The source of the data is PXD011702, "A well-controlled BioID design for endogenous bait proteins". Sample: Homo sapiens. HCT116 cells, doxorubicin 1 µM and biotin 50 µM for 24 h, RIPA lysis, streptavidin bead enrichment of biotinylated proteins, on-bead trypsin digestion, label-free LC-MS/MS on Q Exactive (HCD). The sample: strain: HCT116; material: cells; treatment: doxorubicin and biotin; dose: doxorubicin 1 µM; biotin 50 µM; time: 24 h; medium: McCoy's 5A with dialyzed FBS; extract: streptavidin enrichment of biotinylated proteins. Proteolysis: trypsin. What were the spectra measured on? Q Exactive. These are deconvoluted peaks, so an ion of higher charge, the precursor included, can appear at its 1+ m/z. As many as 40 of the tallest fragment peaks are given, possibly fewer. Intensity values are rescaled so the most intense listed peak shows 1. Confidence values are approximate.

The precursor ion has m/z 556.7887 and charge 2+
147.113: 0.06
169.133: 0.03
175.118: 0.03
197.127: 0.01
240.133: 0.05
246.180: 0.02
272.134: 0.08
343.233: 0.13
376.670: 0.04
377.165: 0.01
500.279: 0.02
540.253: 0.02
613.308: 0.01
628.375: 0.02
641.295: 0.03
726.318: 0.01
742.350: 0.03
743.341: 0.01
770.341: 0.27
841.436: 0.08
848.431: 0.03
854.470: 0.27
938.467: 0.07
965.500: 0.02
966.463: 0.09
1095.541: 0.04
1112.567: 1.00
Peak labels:
m/z 147.113: y1
m/z 246.180: y2
m/z 272.134: b2
m/z 343.233: y3
m/z 376.670: b7-H2O++
m/z 377.165: b7-NH3++
m/z 540.253: b5
m/z 613.308: a6
m/z 641.295: b6
m/z 742.350: a7
m/z 770.341: b7
m/z 841.436: y8
m/z 938.467: a9
m/z 966.463: b9
m/z 1112.567: precursor
Likeliest peptide: RDPGNTEPVK
Confidence in the match: 99%
Intensity explained: 78%
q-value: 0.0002
Taxon: Homo sapiens
Observed mass: 1111.563 Da
Stretches of unproven order: R1-D2, P3-N5